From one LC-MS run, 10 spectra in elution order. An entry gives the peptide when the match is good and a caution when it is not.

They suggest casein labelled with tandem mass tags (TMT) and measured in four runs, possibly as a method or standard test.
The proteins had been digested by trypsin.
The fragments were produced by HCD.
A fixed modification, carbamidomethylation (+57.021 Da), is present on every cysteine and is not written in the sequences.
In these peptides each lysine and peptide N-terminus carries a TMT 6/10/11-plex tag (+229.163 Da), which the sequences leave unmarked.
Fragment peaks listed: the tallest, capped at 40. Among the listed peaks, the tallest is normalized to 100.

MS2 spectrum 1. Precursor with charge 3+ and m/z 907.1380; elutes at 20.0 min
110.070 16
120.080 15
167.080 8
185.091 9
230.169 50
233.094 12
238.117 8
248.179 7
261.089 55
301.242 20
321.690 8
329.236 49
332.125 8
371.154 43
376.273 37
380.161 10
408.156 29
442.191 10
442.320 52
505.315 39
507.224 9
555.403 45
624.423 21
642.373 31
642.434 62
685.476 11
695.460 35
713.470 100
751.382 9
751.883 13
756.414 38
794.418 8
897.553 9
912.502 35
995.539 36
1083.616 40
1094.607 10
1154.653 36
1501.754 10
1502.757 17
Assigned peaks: 376.27 -> y1+, 505.32 -> y2+, 642.37 -> y3+, 321.69 -> y3++, 756.41 -> y4+, 912.50 -> y6+, 329.24 -> b1+, 442.32 -> b2+, 555.40 -> b3+, 642.43 -> b4+, 995.54 -> y7-CH4SO+, 1094.61 -> y8-CH4SO+, 624.42 -> b4-H2O+, 301.24 -> a1+, 167.08 -> internal PS-H2O, 185.09 -> internal PS, 371.15 -> internal PSAD, 442.19 -> internal PSADA, 110.07 -> Imm-H, 120.08 -> Imm-F, 230.17 -> cleaved tag
Proposed sequence: VIISTPSADAPMFVM(ox)GVNHEK at M+2
Estimated confidence: 40%
Lower-ranked matches: VIISTPSADAPM(ox)FVMGVNHEK at M+2, probability 30%; VIISTP(ox)SADAPMFVMGVNHEK at M+2, probability 10%; VIISTPSADAP(ox)MFVMGVNHEK at M+2, probability 10%
Positional isomers that this scan does not fully resolve.

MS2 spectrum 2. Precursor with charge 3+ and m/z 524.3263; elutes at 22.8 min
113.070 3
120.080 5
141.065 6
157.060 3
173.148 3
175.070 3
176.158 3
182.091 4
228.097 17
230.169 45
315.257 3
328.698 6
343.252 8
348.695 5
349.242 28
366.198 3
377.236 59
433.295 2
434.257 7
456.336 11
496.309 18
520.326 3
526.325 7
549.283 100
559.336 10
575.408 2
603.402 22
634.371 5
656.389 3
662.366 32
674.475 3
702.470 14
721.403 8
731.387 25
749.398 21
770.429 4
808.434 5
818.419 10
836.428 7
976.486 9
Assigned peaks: 433.30 -> y2+, 559.34 -> y4+, 656.39 -> y5+, 328.70 -> y5++, 770.43 -> y7+, 343.25 -> b1+, 456.34 -> b2+, 603.40 -> b3+, 702.47 -> b4+, 348.70 -> y6-NH3++, 315.26 -> a1+, 575.41 -> a3+, 674.48 -> a4+, 120.08 -> Imm-F, 230.17 -> cleaved tag
Proposed sequence: IIFVVGGPGS(-h2o)GK
Estimated confidence: 35%
Lower-ranked matches: another sequence or form, probability 65%

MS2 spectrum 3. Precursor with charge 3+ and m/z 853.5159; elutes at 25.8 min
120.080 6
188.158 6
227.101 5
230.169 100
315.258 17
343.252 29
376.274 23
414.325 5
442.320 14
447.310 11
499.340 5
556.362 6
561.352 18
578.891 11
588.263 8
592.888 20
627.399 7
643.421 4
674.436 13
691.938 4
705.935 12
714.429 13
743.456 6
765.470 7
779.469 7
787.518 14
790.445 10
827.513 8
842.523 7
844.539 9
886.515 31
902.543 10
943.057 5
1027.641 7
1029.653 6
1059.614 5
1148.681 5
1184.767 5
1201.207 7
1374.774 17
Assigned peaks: 376.27 -> y1+, 447.31 -> y2+, 561.35 -> y3+, 674.44 -> y4+, 787.52 -> y5+, 902.54 -> y6+, 1148.68 -> y8+, 1374.77 -> y10+, 343.25 -> b1+, 442.32 -> b2+, 499.34 -> b3+, 556.36 -> b4+, 627.40 -> b5+, 714.43 -> b6+, 827.51 -> b7+, 1184.77 -> b8+, 592.89 -> b8++, 705.94 -> b10++, 779.47 -> b11++, 886.52 -> b13++, 943.06 -> b14++, 315.26 -> a1+, 414.33 -> a2+, 227.10 -> internal PE, 588.26 -> internal PEFVD, 120.08 -> Imm-F, 230.17 -> cleaved tag
Proposed sequence: LVGGASLKPEFVDIINAK
Estimated confidence: 99%
Lower-ranked matches: none close

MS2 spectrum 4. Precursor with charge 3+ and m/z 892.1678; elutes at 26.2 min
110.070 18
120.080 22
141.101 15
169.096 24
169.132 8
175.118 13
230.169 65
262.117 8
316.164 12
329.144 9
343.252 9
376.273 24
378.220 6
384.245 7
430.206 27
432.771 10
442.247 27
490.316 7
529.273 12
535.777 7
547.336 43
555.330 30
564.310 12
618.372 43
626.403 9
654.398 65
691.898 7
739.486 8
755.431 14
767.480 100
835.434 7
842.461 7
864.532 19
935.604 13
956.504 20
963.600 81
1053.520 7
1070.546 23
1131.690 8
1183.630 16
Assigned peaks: 376.27 -> y1+, 490.32 -> y2+, 547.34 -> y3+, 618.37 -> y4+, 755.43 -> y5+, 378.22 -> y5++, 842.46 -> y6+, 956.50 -> y8+, 1070.55 -> y9+, 535.78 -> y9++, 1183.63 -> y10+, 442.25 -> b2+, 555.33 -> b3+, 654.40 -> b4+, 767.48 -> b5+, 864.53 -> b6+, 963.60 -> b7+, 1131.69 -> b9+, 1053.52 -> y9-NH3+, 626.40 -> a4+, 739.49 -> a5+, 935.60 -> a7+, 141.10 -> internal PA-CO, 169.10 -> internal PA, 262.12 -> internal FN, 316.16 -> internal PAF, 430.21 -> internal PAFN, 529.27 -> internal PAFNV, 110.07 -> Imm-H, 120.08 -> Imm-F, 230.17 -> cleaved tag
Proposed sequence: PDLVLPVPAFNVINGGSHAGNK
Estimated confidence: 99%
Lower-ranked matches: none close

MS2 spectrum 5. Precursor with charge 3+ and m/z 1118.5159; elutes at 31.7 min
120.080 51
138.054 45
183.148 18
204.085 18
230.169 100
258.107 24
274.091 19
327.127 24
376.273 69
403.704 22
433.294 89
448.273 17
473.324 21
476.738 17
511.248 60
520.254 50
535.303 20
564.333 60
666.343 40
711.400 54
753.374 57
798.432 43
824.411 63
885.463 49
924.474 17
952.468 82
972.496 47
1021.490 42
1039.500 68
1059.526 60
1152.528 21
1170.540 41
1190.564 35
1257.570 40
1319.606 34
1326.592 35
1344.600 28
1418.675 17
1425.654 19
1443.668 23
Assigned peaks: 376.27 -> y1+, 433.29 -> y2+, 564.33 -> y3+, 711.40 -> y4+, 798.43 -> y5+, 885.46 -> y6+, 972.50 -> y7+, 1059.53 -> y8+, 1190.56 -> y9+, 1319.61 -> y10+, 1418.68 -> y11+, 448.27 -> b2+, 535.30 -> b3+, 666.34 -> b4+, 753.37 -> b5+, 824.41 -> b6+, 952.47 -> b7+, 1039.50 -> b8+, 1170.54 -> b9+, 1257.57 -> b10+, 1344.60 -> b11+, 1443.67 -> b12+, 1021.49 -> b8-H2O+, 1152.53 -> b9-H2O+, 1326.59 -> b11-H2O+, 1425.65 -> b12-H2O+, 924.47 -> a7+, 258.11 -> internal QE, 120.08 -> Imm-F, 230.17 -> cleaved tag
Proposed sequence: FASMSAQSMSSVQESFVEMSSSSFMGK at M+1
Estimated confidence: 95%
Lower-ranked matches: FASMSAQSMSSVQ(deam)ESFVEMSSSSFMGK, probability 5%
The extra dalton could be deamidation or an isotope peak.

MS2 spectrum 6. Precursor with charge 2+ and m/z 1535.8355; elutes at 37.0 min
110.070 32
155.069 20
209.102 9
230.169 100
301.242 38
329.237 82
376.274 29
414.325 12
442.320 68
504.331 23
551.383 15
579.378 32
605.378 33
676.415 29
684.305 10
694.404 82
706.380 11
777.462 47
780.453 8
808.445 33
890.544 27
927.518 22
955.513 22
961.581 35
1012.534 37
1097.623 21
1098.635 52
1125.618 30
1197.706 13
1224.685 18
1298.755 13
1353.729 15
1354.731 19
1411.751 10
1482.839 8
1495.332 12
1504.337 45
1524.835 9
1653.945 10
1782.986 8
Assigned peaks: 376.27 -> y1+, 504.33 -> y2+, 605.38 -> y3+, 676.42 -> y4+, 777.46 -> y5+, 890.54 -> y6+, 961.58 -> y7+, 1098.64 -> y8+, 1197.71 -> y9+, 1298.76 -> y10+, 329.24 -> b1+, 442.32 -> b2+, 579.38 -> b3+, 694.40 -> b4+, 808.45 -> b5+, 955.51 -> b6+, 1012.53 -> b7+, 1125.62 -> b8+, 1224.69 -> b9+, 1353.73 -> b10+, 1482.84 -> y12-CH4SO+, 301.24 -> a1+, 414.33 -> a2+, 551.38 -> a3+, 780.45 -> a5+, 927.52 -> a6+, 1097.62 -> a8+, 209.10 -> internal HA, 110.07 -> Imm-H, 230.17 -> cleaved tag, 1354.73 -> b10+ isotope
Proposed sequence: VIHDNFGIVEGLM(ox)TTVHAITATQK at M+1
Estimated confidence: 99%
Lower-ranked matches: none close

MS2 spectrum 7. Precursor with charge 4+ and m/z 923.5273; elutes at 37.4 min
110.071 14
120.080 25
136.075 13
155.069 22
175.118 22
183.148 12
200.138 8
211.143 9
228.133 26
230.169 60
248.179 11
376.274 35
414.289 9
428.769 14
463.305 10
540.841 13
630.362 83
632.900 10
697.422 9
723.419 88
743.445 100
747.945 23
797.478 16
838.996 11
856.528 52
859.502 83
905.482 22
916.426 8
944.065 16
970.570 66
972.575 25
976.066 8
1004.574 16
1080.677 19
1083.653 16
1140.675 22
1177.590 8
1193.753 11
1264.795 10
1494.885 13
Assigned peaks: 376.27 -> y1+, 463.31 -> y2+, 723.42 -> y4+, 1080.68 -> y5+, 540.84 -> y5++, 1193.75 -> y6+, 1264.80 -> y7+, 632.90 -> y7++, 697.42 -> y8++, 1494.89 -> y9+, 747.95 -> y9++, 797.48 -> y10++, 976.07 -> y13++, 1004.57 -> y14++, 414.29 -> b2+, 630.36 -> b4+, 743.45 -> b5+, 856.53 -> b6+, 970.57 -> b7+, 1083.65 -> b8+, 1140.68 -> b9+, 944.07 -> y13-CH4SO++, 972.58 -> y14-CH4SO++, 183.15 -> internal PL-CO, 200.14 -> internal IN-CO, 211.14 -> internal PL, 228.13 -> internal IN, 136.08 -> Imm-Y, 230.17 -> cleaved tag
Proposed sequence: AITDIINIGIGGSDLGPLM(ox)VTEALKPYSK at M+1
Estimated confidence: 55%
Lower-ranked matches: AITDIINIGIGGSDLGP(ox)LMVTEALKPYSK at M+1, probability 40%
Positional isomers that this scan does not fully resolve.

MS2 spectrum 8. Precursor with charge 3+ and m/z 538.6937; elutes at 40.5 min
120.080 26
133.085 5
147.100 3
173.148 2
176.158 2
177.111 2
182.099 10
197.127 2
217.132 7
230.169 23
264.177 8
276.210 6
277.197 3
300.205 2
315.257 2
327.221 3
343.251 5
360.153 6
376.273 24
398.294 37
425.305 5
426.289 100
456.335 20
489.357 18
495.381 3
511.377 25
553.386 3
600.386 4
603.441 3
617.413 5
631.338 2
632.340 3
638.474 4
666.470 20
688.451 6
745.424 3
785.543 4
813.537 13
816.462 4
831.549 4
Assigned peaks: 376.27 -> y1+, 489.36 -> y2+, 617.41 -> y3+, 688.45 -> y4+, 343.25 -> b1+, 456.34 -> b2+, 553.39 -> b3+, 666.47 -> b4+, 813.54 -> b5+, 600.39 -> y3-NH3+, 315.26 -> a1+, 638.47 -> a4+, 785.54 -> a5+, 120.08 -> Imm-F, 230.17 -> cleaved tag
Proposed sequence: LLPLFLAQLK
Estimated confidence: 99%
Lower-ranked matches: none close

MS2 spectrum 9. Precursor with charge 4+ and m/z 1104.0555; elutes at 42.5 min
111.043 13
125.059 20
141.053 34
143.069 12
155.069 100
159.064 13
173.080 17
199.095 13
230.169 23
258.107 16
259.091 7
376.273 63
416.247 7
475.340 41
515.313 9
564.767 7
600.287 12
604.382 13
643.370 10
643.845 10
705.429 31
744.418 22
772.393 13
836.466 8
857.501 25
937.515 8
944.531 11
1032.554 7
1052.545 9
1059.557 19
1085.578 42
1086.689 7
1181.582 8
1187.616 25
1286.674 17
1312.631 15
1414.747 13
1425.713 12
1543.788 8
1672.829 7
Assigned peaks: 376.27 -> y1+, 475.34 -> y2+, 604.38 -> y3+, 705.43 -> y4+, 836.47 -> y5+, 937.52 -> y6+, 1052.55 -> y7+, 1181.58 -> y8+, 1312.63 -> y9+, 1425.71 -> y10+, 416.25 -> b1+, 515.31 -> b2+, 643.37 -> b3+, 744.42 -> b4+, 857.50 -> b5+, 944.53 -> b6+, 1059.56 -> b7+, 1187.62 -> b8+, 1286.67 -> b9+, 1414.75 -> b10+, 1543.79 -> b11+, 1672.83 -> b12+, 258.11 -> internal QE, 259.09 -> internal EE, 230.17 -> cleaved tag
Proposed sequence: WVQTLSDQVQEELQSSQVTQELTVLMEDTMTEVK at M+2
Estimated confidence: 90%
Lower-ranked matches: none close

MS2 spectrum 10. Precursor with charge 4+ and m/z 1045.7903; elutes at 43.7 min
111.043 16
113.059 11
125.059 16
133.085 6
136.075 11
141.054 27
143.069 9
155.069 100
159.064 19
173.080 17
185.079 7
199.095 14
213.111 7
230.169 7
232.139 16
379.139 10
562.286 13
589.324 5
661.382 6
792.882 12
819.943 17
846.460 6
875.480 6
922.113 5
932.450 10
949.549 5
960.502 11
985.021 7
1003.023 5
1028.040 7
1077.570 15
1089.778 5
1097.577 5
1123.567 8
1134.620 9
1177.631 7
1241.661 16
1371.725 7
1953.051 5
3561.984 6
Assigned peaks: 232.14 -> y2+, 819.94 -> y16++, 1028.04 -> y20++, 1077.57 -> y21++, 1177.63 -> y23++, 1241.66 -> y24++, 1371.73 -> y26++, 661.38 -> b4+, 846.46 -> b6+, 960.50 -> b7+, 1123.57 -> b8+, 136.08 -> Imm-Y, 230.17 -> cleaved tag
Proposed sequence: VFQGNANYAENFIQSIVSTVEPALRQEATLVVGGDGR at M+1
Estimated confidence: 90%
Lower-ranked matches: none close